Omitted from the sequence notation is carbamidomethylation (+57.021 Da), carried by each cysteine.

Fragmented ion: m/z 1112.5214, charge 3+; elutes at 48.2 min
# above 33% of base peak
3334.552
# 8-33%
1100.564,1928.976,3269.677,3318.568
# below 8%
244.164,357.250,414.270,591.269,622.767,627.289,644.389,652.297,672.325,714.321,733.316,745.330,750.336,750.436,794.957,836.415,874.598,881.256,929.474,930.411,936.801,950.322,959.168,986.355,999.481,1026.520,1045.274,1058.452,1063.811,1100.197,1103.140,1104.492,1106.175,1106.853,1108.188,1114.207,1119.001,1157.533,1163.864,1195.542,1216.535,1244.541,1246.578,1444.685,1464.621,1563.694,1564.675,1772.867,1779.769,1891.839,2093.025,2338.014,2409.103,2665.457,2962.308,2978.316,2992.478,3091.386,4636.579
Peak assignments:
244.16 y2
357.25 y3
414.27 y4
1100.56 y11
672.33 y13++
1444.69 y14
1772.87 y18
1928.98 y20
627.29 b6
714.32 b7
930.41 b9
1058.45 b10
1244.54 b11
622.77 b11++
1464.62 b13
1563.69 b14
1891.84 b18
1195.54 b23-H2O++
2962.31 b29-NH3
1216.54 a11
1106.85 prec-NH3+++
Sequence: HGGDIFSTDQWYGVGTGLTNETAGN[Deamidated]NDLGIPK (confidence 40%) or HGGDIFSTDQWYGVGTGLTNETAGNN[Deamidated]DLGIPK (confidence 35%) or HGGDIFSTDQWYGVGTGLTN[Deamidated]ETAGNNDLGIPK (confidence 10%) or other (confidence 15%)

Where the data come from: Origin (species): Flavobacterium johnsoniae. Digestion protease: trypsin. What were the spectra measured on? timsTOF Pro.